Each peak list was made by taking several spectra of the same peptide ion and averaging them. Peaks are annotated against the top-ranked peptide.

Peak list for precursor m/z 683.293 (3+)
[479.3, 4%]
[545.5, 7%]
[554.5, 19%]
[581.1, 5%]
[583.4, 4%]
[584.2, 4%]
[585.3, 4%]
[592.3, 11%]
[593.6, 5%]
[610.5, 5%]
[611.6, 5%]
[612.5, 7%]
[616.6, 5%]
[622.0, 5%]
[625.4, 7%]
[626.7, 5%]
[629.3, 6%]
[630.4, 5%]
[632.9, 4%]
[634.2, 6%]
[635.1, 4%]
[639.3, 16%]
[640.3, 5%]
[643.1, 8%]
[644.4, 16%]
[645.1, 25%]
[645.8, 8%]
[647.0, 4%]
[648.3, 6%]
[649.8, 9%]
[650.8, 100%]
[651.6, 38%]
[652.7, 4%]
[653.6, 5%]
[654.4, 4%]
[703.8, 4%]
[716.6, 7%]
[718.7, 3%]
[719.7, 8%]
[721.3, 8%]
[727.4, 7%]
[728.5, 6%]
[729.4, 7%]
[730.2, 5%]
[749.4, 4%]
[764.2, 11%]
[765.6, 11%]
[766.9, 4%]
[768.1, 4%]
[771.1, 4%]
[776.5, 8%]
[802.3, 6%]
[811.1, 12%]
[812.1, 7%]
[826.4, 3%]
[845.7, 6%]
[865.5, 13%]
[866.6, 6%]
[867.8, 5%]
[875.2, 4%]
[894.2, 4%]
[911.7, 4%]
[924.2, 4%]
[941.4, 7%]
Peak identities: 554.5 [y10 2+], 592.3 [y5 or b10 2+], 650.8 [p-H3PO4 3+], 727.4 [b6], 764.2 [y7], 811.1 [y15-H3PO4 2+], 826.4 [b7], 865.5 [y8], 866.6 [y8 13C], 941.4 [b8]
Top candidate: SNKS[Phospho]DDVDNKTGDISMNK, probability 65%; alternatively S[Phospho]NKSDDVDNKTGDISMNK, probability 35%
Too few site-determining ions to place the modification firmly.

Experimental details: This one is from Plasmodium falciparum. The experiment used CID for fragmentation. Fragment tolerance: 0.5 m/z.